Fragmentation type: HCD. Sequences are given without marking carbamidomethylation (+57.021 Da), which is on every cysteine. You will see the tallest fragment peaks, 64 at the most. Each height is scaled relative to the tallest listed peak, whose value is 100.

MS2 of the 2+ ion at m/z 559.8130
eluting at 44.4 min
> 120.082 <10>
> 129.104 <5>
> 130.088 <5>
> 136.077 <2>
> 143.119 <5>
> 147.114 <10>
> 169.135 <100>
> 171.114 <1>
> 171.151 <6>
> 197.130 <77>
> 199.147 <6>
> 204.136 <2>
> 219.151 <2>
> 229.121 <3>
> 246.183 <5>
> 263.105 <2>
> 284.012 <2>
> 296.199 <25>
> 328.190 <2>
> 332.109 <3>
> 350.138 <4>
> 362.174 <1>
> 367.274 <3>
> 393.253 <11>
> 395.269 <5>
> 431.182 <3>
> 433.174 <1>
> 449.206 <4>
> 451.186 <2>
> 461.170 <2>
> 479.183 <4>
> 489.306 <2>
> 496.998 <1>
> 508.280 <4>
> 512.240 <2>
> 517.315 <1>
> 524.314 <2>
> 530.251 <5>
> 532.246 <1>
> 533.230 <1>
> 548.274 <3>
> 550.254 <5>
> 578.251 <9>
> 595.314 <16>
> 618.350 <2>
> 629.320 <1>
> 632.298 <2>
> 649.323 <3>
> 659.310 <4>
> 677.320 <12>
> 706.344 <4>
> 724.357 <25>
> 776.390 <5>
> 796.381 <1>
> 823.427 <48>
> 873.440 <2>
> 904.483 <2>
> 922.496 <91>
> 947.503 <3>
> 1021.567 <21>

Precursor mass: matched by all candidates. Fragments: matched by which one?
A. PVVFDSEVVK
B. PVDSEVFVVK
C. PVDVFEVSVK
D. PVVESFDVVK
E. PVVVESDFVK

E.

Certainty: very high, 99%
Labelled peaks: 169.135 is a2 | 922.496 is y8 | 197.130 is b2 | 823.427 is y7 | 296.199 is b3 | 724.357 is y6 | 1021.567 is y9 | 595.314 is y5 | 393.253 is y3 | 147.114 is y1 | 120.082 is imm. F | 171.151 is VV-CO internal | 199.147 is VV internal | 246.183 is y2 | 130.088 is y1-NH3 | 129.104 is y1-H2O | 395.269 is b4 | 508.280 is y4 | 350.138 is SDF internal | 479.183 is ESDF internal | 449.206 is SDFV internal | 706.344 is y6-H2O | 332.109 is ESD internal | 367.274 is a4 | 431.182 is VESD internal | 229.121 is VE internal | 524.314 is b5 | 328.190 is VVE internal | 904.483 is y8-H2O | 263.105 is DF internal | 873.440 is b8 | 362.174 is DFV internal